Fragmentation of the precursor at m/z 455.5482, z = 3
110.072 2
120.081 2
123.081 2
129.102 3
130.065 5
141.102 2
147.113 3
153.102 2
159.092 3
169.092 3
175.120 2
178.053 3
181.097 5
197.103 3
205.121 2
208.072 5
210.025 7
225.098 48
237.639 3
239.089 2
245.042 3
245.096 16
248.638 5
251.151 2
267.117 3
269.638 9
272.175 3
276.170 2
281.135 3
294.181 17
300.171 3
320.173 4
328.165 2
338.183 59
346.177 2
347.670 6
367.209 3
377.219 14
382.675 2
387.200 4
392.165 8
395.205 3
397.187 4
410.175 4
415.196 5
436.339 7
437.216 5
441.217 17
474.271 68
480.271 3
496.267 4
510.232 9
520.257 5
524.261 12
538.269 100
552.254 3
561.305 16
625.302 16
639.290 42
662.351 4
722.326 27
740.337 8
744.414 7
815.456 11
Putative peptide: SHIWDTSPM[+15.9949]FK
Certainty: 0.99
Chemical formula: C62H89N15O18S | Calculated monoisotopic mass: 1363.6231 Da | Mass error: -0.2 ppm | Intensity explained: 81% | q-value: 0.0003 | Organism: Chlamydomonas reinhardtii | Order not fixed by the main ion series: S1-H2
Interpreted peaks: y(1)+ 147.113, y(2)+ 294.181, y(3)+ 441.217, y(4)+ 538.269, y(4)++ 269.638, y(5)+ 625.302, b(2)+ 225.098, b(3)+ 338.183, b(4)+ 524.261, b(5)+ 639.290, b(6)+ 740.337, y(1)-H2O+ 129.102, y(2)-H2O+ 276.170, y(3)-CH4SO+ 377.219, y(4)-CH4SO+ 474.271, y(4)-H2O+ 520.257, y(4)-CH4SO++ 237.639, y(5)-CH4SO+ 561.305, y(6)-CH4SO+ 662.351, b(3)-H2O+ 320.173, b(6)-H2O+ 722.326, a(2)+ 197.103, a(4)+ 496.267, int(PM[+15.9949]) 245.096, int(HI) 251.151, int(IW-CO) 272.175, int(IW) 300.171, int(PM[+15.9949]F) 392.165, int(IWD) 415.196, int(HIWD) 552.254, immonium H 110.072, immonium F 120.081, immonium W 159.092

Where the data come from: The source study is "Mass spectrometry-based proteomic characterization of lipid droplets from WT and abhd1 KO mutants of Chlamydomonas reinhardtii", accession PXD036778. The sample derives from Chlamydomonas reinhardtii. The protease here was trypsin. Run on Q Exactive HF.